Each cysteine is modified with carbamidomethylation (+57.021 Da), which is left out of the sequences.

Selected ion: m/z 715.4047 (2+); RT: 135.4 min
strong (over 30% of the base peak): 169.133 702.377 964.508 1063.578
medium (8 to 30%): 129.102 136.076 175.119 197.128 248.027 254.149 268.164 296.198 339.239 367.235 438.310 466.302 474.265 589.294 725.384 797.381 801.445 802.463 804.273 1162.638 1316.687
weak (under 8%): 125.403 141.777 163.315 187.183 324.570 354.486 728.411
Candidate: LGPVVYVLDLADR, probability 0.99
Elemental formula: C66H108N16O19 | Calculated mass: 1428.7977 Da | Error: -2.0 ppm | Cleavages seen: 8 of 12 | Species: Homo sapiens | Observed mass: 1428.795 Da
Marked peaks:
Y immonium 136.076
internal-PV-CO 169.133
y1 175.119
internal-PV 197.128
internal-GPV 254.149
b3 268.164
internal-PVV 296.198
a4 339.239
b4 367.235
a5 438.310
b5 466.302
y4 474.265
y5 589.294
y6 702.377
y7 801.445
y8 964.508
y9 1063.578
y10 1162.638

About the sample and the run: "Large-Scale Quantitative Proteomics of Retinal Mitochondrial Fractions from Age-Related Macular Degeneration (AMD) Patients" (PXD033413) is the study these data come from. The sample material stems from Homo sapiens. Sample conditions: material: retinal pigment epithelium, organelle-enriched fraction; clinical group: no AMD (Minnesota Grading System stage 1). Cleavage enzyme: trypsin. Instrument: Orbitrap Fusion Lumos.